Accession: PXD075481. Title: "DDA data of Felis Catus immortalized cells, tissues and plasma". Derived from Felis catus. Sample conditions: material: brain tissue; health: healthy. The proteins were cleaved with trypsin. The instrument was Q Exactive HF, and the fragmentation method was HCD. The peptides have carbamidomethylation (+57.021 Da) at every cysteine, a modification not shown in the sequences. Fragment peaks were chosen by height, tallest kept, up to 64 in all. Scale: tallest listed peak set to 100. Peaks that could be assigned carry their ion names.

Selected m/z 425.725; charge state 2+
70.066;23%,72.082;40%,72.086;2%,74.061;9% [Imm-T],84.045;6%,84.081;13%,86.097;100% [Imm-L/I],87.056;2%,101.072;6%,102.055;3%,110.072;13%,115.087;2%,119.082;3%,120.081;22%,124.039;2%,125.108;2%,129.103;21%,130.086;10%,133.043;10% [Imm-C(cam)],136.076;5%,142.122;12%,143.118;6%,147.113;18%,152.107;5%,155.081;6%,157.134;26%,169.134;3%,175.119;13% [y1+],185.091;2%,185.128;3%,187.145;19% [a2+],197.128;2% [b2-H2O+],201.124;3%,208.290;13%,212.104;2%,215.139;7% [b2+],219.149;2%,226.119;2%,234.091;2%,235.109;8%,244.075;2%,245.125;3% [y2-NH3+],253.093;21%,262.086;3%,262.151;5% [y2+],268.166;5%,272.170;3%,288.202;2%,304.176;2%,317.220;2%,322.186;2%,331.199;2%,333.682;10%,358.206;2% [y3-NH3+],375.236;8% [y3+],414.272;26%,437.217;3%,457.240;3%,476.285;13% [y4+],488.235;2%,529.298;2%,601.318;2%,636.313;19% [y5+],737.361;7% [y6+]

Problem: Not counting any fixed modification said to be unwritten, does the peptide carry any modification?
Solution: Modifications to report: none.

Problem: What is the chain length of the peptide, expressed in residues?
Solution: 7 residues.

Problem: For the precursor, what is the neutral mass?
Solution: The value is 849.435 Da, the product of (m/z − 1.00728) and 2.

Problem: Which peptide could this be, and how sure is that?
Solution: LTCTLSR - 0.99

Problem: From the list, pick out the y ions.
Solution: y1, y2, y3, y4, y5 and y6.